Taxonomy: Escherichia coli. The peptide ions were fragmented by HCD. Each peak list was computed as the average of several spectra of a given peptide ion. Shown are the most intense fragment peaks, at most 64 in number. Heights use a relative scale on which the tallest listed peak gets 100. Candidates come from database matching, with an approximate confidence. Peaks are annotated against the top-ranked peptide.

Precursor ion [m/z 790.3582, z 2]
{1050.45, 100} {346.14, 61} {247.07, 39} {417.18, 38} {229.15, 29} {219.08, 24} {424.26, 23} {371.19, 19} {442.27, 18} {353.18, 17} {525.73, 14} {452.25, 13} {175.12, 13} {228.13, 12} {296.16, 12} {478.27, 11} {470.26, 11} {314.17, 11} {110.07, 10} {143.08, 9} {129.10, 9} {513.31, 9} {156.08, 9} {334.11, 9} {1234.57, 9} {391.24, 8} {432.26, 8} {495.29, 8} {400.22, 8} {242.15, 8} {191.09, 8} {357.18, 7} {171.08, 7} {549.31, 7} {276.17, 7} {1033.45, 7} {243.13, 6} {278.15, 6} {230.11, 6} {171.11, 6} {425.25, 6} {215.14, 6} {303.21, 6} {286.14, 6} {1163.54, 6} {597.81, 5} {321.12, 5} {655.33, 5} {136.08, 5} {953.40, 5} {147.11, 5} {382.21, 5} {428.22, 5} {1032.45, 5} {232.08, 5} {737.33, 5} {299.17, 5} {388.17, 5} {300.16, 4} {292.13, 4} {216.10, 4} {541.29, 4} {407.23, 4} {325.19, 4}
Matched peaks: 175.12 y1 +R, 303.21 y2 +K, 432.26 y3 +E, 737.33 y6 +SCD, 953.40 y8 +SE, 1050.45 y9 +P, 525.73 y9++, 1163.54 y10 +I, 1234.57 y11 +A, 247.07 b2 +DM, 346.14 b3 +V, 417.18 b4 +A, 1032.45 y9-H2O, 219.08 a2, 171.11 int VA
Best hit: DMVAIPSESCDEKR
Confidence: confident, 99%
Chemical formula: C63H106N18O25S2
Cleavages seen: 9 of 13
Source protein: Uncharacterized protein YgeY (ygeY, P65807)
Position in protein: 27-40